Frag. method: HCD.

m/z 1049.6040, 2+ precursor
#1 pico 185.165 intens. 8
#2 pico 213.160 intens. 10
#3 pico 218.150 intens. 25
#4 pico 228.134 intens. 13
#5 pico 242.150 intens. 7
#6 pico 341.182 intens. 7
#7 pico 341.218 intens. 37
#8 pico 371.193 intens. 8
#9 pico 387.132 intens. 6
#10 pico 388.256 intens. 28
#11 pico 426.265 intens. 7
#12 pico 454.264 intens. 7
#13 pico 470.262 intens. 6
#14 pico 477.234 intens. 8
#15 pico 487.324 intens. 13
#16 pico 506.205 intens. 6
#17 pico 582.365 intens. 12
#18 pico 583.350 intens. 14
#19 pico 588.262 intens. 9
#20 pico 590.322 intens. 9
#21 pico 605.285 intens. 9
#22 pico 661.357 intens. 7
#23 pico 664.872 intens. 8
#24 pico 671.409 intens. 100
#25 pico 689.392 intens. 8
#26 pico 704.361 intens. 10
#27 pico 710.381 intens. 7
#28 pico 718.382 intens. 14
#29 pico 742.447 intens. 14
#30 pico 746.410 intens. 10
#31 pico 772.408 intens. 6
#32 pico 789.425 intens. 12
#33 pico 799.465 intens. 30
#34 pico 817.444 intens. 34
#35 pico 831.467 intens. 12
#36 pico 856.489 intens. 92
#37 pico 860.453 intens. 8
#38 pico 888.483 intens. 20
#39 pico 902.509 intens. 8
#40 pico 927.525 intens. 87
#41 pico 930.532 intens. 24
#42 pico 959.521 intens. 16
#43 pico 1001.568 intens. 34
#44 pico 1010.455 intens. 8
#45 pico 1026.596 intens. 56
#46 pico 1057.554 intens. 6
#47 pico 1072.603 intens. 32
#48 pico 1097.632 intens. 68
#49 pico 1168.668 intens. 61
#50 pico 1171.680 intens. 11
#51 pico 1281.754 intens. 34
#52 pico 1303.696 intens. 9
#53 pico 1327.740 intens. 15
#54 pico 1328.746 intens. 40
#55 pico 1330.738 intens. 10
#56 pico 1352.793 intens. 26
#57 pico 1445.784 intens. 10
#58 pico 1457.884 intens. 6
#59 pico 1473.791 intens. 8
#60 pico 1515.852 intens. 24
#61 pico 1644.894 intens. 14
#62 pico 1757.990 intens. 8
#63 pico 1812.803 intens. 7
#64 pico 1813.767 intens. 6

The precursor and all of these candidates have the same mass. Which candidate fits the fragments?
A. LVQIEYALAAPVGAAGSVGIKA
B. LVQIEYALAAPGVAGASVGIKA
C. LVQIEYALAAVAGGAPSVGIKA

Result: C, LVQIEYALAAVAGGAPSVGIKA.

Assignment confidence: very strong
Peak annotations:
y2 218.150
y4 388.256
y5 487.324
y7 671.409
y8 742.447
y9 799.465
y10 856.489
y11 927.525
y12 1026.596
y13 1097.632
y14 1168.668
y15 1281.754
y16 1352.793
y17 1515.852
y18 1644.894
y19 1757.990
b2 213.160
b3 341.218
b5 583.350
b6 746.410
b7 817.444
b8 930.532
b9 1001.568
b10 1072.603
b11 1171.680
a2 185.165
int VQ 228.134
int QI 242.150
int PSVG 341.182
int QIE 371.193
int PSVGI 454.264
int VQIE 470.262
int IEYA 477.234
int PSVGIK 582.365